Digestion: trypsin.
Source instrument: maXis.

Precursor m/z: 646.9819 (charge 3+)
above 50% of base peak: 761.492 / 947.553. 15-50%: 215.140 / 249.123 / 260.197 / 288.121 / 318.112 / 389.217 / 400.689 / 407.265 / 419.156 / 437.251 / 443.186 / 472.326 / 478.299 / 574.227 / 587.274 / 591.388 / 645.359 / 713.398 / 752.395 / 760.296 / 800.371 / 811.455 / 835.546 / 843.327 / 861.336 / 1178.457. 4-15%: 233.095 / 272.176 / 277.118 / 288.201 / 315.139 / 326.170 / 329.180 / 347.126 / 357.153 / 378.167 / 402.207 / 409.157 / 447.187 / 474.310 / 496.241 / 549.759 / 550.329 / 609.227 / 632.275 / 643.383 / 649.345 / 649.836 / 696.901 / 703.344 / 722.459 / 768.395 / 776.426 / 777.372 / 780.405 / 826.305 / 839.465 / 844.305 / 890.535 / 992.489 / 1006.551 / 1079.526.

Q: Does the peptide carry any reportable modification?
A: No, nothing to report.

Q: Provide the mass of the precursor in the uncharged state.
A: The calculation (m/z − 1.00728) × 3 returns 1937.924 Da.

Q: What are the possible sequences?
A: AQQDMGETMGELGLAFIK
How sure: very strong

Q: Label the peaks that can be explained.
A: y2 = 260.197, y3 = 407.265, y4 = 478.299, y5 = 591.388, y7 = 761.492, y8 = 890.535, y9 = 947.553, b4 = 443.186, b5 = 574.227, b7 = 760.296, b8 = 861.336, b11 = 1178.457, y8-17^2+ = 437.251, b8-18 = 843.327, b8-17 = 844.305, TM internal = 233.095, GET internal = 288.121, MGE internal = 318.112, GLAF internal = 389.217, MGET internal = 419.156

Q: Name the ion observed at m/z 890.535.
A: Ion y8 is the peak at m/z 890.535: the last 8 residues (ELGLAFIK), charge 1+.

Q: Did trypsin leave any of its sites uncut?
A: No, none.

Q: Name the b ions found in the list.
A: b4, b5, b7, b8 and b11.